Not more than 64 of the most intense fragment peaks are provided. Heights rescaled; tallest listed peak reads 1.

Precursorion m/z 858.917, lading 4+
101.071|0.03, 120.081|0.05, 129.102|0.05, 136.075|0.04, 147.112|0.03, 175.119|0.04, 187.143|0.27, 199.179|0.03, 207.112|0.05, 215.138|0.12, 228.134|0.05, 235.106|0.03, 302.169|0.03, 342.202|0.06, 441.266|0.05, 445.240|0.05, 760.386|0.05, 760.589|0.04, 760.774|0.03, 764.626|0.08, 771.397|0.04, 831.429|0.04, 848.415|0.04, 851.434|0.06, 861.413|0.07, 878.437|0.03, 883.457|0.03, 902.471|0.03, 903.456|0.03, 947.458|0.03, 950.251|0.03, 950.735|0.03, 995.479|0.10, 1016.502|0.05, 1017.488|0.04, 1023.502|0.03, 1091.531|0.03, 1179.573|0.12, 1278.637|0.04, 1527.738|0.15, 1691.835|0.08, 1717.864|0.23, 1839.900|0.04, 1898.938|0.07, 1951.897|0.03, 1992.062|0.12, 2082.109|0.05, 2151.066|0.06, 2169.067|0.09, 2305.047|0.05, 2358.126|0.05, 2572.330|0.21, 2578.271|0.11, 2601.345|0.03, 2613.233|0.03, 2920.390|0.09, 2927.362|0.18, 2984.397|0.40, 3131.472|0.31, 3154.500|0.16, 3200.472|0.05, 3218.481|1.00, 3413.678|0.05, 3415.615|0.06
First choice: TLSFGSDLNYATREDAPVGPHLQSM(+15.99)PSEQIR (favoured); else TLSFGSDLNYATREDAPVGPH(+15.99)LQSMPSEQIR (outside chance)
Assigned peaks (top candidate):
m/z 101.071: immonium Q
m/z 120.081: immonium F
m/z 136.075: immonium Y
m/z 175.119: y1
m/z 187.143: a2
m/z 207.112: int SF-CO
m/z 215.138: b2
m/z 228.134: int LN
m/z 235.106: int SF
m/z 302.169: b3
m/z 947.458: y25^3
m/z 995.479: y27^3
m/z 1091.531: y9
m/z 1691.835: y15
m/z 2920.390: y27-CH4SO
m/z 2927.362: y26
m/z 2984.397: y27
m/z 3131.472: y28
m/z 3154.500: y29-CH4SO
m/z 3200.472: y29-H2O
m/z 3218.481: y29

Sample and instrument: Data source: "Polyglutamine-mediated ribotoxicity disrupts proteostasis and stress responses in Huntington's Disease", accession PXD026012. The study's record names Homo sapiens and Mus musculus. Digestion was done with trypsin. These are deconvoluted peaks, so an ion of higher charge, the precursor included, can appear at its 1+ m/z.